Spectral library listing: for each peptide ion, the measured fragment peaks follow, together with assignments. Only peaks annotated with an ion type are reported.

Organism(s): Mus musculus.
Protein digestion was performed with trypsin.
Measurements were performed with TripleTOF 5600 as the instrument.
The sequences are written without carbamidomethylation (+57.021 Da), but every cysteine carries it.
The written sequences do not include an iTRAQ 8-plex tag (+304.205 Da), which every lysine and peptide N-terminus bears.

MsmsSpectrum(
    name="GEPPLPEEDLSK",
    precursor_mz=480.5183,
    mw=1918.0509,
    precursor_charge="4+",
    peaks=[
    (199.107,20,"internal EP-CO"),
    (201.123,3,"internal LS"),
    (227.103,25,"internal EP"),
    (308.197,7,"internal PPL"),
    (356.147,11,"internal PEE"),
    (362.234,29,"b1"),
    (451.318,29,"y1"),
    (463.281,23,"a2"),
    (471.174,31,"internal PEED"),
    (473.268,3,"b2-H2O"),
    (491.276,100,"b2"),
    (534.291,4,"internal PPLPE"),
    (538.349,37,"y2"),
    (588.327,28,"b3"),
    (651.441,4,"y3"),
    (766.465,3,"y4"),
    (770.471,9,"a5"),
    (798.468,22,"b5"),
    (895.509,4,"b6")
]
)
Conf.: 0.99

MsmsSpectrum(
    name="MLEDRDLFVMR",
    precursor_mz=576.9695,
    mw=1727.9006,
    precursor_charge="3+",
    peaks=[
    (112.088,24,"immonium R-NH3"),
    (158.093,28,"y1-NH3"),
    (175.120,100,"y1"),
    (289.134,44,"y2-NH3"),
    (405.227,22,"y3"),
    (408.254,24,"a1"),
    (436.247,82,"b1"),
    (532.772,32,"b6^2"),
    (552.289,42,"y4"),
    (662.841,23,"b8^2"),
    (665.379,85,"y5"),
    (678.371,30,"b3"),
    (780.404,50,"y6"),
    (793.405,25,"b4"),
    (936.501,30,"y7"),
    (1051.535,40,"y8")
]
)
Conf.: 0.99

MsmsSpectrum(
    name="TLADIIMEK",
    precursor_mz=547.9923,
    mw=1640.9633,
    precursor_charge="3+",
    peaks=[
    (104.051,3,"immonium M"),
    (305.213,8,"tag ion"),
    (406.261,13,"b1"),
    (451.316,26,"y1"),
    (491.355,4,"a2"),
    (519.345,13,"b2"),
    (562.340,5,"y2-H2O"),
    (580.360,13,"y2"),
    (590.387,9,"b3"),
    (705.406,100,"b4"),
    (711.406,11,"y3"),
    (818.487,23,"b5"),
    (931.575,7,"b6")
]
)
Conf.: 0.99